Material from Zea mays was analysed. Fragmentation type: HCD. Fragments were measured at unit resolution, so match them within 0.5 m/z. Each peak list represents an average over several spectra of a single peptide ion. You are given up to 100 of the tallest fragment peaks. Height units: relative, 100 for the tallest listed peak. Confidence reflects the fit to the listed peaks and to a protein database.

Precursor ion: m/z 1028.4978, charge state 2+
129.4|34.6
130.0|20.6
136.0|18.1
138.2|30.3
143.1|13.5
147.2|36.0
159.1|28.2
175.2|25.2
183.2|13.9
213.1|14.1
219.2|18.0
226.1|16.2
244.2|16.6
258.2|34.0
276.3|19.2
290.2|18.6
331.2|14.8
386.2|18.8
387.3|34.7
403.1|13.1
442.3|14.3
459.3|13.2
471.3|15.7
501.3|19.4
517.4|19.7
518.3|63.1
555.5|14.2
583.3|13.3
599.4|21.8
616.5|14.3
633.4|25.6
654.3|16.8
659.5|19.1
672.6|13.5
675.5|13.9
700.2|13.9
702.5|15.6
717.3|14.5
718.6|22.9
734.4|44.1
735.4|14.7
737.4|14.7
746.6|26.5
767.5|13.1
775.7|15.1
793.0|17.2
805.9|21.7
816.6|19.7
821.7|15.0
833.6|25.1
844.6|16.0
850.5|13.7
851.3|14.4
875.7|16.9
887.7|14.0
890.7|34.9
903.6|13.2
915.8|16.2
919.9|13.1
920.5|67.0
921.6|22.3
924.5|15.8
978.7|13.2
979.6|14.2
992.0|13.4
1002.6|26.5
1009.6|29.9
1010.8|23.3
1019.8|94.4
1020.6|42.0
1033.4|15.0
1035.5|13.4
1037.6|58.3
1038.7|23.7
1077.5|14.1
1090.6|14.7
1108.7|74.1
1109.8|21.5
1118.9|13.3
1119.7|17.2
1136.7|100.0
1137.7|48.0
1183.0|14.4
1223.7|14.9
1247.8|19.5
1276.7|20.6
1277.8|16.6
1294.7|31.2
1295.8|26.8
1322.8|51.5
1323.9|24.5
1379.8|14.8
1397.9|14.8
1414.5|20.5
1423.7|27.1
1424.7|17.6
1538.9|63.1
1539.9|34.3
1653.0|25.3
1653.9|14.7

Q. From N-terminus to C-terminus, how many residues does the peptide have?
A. Residues: 17.

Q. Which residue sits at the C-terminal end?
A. K, lysine.

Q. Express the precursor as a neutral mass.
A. 2054.981 Da; that is (m/z − 1.00728) times 2.

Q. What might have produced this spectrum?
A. RNISQFSGFVWTDNQEK
Probability correct: 0.99
Also possible: none found

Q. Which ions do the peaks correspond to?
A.
ion	m/z
b10	1136.7
p-H2O++	1019.8
y7	920.5
y4	518.3
b13	1538.9
b9	1037.6
b11	1322.8
b10 13C	1137.7
y6	734.4
y1	147.2
b8	890.7
y3-NH3	387.3
a1 or y1-H2O	129.4
b13 13C	1539.9
y2-H2O	258.2
a9	1009.6
Imm-W	159.1
b6	746.6
y8-NH3	1002.6
y5	633.4
b14	1653.0
b7	833.6
b11 13C	1323.9
b9 13C	1038.7
a6	718.6
y7 13C	921.6
b5	599.4
b7-NH3	816.6
y2	276.3
b10-NH3	1119.7
b4	471.3
y10	1223.7
y6 13C	735.4
b14 13C	1653.9

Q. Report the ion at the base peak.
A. Ion: b10. m/z: 1136.7. Corresponds to the first 10 residues (RNISQFSGFV), charge 1+.

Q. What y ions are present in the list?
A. y1, y2, y4, y5, y6, y7 and y10.

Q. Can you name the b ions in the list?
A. b4, b5, b6, b7, b8, b9, b10, b11, b13 and b14.